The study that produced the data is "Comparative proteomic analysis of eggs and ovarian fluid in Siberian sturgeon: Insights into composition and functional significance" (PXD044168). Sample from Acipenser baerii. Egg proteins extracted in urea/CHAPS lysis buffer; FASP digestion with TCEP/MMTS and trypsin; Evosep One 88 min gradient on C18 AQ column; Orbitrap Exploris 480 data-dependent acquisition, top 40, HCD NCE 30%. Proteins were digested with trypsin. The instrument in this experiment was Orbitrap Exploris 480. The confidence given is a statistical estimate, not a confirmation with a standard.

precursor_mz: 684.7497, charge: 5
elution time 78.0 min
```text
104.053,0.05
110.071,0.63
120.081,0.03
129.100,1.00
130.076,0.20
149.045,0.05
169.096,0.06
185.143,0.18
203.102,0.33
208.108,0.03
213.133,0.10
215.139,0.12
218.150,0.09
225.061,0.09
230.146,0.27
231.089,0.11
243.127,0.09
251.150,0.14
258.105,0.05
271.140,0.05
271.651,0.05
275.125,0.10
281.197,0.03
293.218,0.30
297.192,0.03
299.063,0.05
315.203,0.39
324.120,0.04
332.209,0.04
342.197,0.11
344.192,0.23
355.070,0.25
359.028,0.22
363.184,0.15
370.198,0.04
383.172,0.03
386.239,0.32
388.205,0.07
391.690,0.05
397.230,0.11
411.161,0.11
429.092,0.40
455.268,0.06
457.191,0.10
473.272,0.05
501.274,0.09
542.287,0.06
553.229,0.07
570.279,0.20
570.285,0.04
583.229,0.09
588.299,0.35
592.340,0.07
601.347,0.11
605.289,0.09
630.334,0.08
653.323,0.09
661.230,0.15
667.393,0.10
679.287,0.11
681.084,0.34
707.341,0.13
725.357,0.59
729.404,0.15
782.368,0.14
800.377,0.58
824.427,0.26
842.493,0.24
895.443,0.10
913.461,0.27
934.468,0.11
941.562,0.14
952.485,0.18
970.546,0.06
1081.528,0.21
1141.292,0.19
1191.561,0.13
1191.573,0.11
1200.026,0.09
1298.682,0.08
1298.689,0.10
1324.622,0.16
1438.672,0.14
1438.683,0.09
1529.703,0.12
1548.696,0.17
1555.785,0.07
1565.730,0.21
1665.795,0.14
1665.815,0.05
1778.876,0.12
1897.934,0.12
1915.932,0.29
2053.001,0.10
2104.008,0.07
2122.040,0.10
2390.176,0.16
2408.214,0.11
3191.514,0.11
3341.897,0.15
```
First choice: TKNPETEIVEILHHLVQNN[+0.9840]QEQVHSDAPAK
Estimated confidence: 80%
Not ruled out: TKNPETEIVEILHHLVQN[+0.9840]NQEQVHSDAPAK (15%)
The site of the modification is ambiguous.
Peak assignments under the best match: [(218.150, "y2 +AK"), (315.203, "y3 +P"), (386.239, "y4 +A"), (501.274, "y5 +D"), (588.299, "y6 +S"), (725.357, "y7 +H"), (363.184, "y7++"), (824.427, "y8 +V"), (952.485, "y9 +Q"), (1081.528, "y10 +E"), (605.289, "y11++ +Q"), (1324.622, "y12 +N[+0.9840]"), (1438.672, "y13 +N"), (1665.795, "y15 +VQ"), (1778.876, "y16 +L"), (1915.932, "y17 +H"), (2053.001, "y18 +H"), (2408.214, "y21 +EIL"), (230.146, "b2 +TK"), (344.192, "b3 +N"), (570.285, "b5 +PE"), (800.377, "b7 +TE"), (913.461, "b8 +I"), (297.192, "y3-H2O"), (707.341, "y7-H2O"), (934.468, "y9-H2O"), (1191.573, "y11-H2O"), (1548.696, "y14-H2O"), (1897.934, "y17-H2O"), (2390.176, "y21-H2O"), (653.323, "b6-H2O"), (782.368, "b7-H2O"), (391.690, "b7-H2O++"), (895.443, "b8-H2O"), (169.096, "AP internal"), (251.150, "LH internal"), (275.125, "HH internal"), (411.161, "HSDA internal"), (457.191, "PETE internal"), (570.279, "PETEI internal"), (110.071, "imm(H)")]